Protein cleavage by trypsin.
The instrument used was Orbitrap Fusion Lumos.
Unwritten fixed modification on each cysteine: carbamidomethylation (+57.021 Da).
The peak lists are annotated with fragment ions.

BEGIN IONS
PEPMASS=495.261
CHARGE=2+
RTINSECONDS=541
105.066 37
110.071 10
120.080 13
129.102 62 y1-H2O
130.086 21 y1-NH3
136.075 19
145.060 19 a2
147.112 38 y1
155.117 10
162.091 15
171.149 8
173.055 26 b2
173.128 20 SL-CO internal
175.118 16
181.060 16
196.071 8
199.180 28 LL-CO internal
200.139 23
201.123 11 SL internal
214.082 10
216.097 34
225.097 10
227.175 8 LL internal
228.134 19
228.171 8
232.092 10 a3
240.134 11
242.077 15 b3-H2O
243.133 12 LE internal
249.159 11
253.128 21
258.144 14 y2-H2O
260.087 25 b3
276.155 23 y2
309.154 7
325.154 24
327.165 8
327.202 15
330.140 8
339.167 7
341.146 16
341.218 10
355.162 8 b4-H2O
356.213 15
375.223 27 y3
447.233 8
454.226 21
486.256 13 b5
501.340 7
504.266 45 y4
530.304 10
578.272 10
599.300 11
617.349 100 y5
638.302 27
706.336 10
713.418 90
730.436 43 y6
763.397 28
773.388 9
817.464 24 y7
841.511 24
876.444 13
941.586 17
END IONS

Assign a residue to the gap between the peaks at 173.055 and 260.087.
The distance between the peaks is 87.032, which fits the residue mass of serine (S), 87.032.

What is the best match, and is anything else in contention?
DGSLLEVEK
Reliability: 99%

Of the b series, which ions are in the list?
b2, b3 and b5.

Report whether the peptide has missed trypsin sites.
No site was missed.

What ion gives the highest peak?
The ion y5 accounts for m/z 617.349: the last 5 residues (LEVEK), charge 1+.